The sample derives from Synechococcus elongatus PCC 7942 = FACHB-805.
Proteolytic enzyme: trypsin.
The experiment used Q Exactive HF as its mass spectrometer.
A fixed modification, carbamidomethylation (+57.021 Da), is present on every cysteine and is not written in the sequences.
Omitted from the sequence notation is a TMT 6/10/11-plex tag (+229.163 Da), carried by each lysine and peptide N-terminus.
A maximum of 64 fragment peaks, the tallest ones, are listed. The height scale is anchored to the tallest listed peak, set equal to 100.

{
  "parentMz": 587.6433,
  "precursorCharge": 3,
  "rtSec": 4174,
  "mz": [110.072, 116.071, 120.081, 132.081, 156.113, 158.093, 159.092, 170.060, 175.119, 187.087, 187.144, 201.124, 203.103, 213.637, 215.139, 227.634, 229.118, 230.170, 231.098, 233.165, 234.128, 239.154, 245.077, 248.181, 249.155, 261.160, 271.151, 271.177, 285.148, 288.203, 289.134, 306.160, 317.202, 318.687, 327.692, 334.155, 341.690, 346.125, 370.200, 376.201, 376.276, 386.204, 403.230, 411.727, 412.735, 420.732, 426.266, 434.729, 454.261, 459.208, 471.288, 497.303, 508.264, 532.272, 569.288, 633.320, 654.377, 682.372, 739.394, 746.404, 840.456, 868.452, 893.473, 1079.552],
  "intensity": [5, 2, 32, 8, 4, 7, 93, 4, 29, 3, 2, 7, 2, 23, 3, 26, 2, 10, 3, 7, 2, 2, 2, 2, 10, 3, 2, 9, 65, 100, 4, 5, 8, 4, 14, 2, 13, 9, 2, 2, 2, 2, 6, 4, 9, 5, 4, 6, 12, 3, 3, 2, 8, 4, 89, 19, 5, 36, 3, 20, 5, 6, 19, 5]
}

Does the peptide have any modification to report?
No, nothing to report.

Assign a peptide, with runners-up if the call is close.
SHDLWFLTEDIR (confidence 99%)

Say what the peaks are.
immonium H at 110.072, immonium F at 120.081, y1-NH3 at 158.093, immonium W at 159.092, y1 at 175.119, internal-LT-CO at 187.144, internal-DL-CO at 201.124, internal-TE-CO at 203.103, internal-LT at 215.139, b2++ at 227.634, internal-DL at 229.118, intact tag at 230.170, internal-TE at 231.098, internal-FL-CO at 233.165, internal-ED at 245.077, internal-FL at 261.160, y2-NH3 at 271.177, b3++ at 285.148, y2 at 288.203, internal-WF-CO at 306.160, b1 at 317.202, internal-WF at 334.155, b4++ at 341.690, internal-TED at 346.125, y3-NH3 at 386.204, y3 at 403.230, a2 at 426.266, b5++ at 434.729, b2 at 454.261, internal-LTED at 459.208, b6++ at 508.264, y4 at 532.272, b3 at 569.288, y5 at 633.320, a4 at 654.377, b4 at 682.372, y6 at 746.404, a5 at 840.456, b5 at 868.452, y7 at 893.473, y8 at 1079.552

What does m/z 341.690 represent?
Ion b4++ is the peak at m/z 341.690: the first 4 residues (SHDL), charge 2+.

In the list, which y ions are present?
y1, y2, y3, y4, y5, y6, y7 and y8.

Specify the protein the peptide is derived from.
Nitrate/nitrite binding protein NrtA (nrtA, P38043), residues 360 to 371.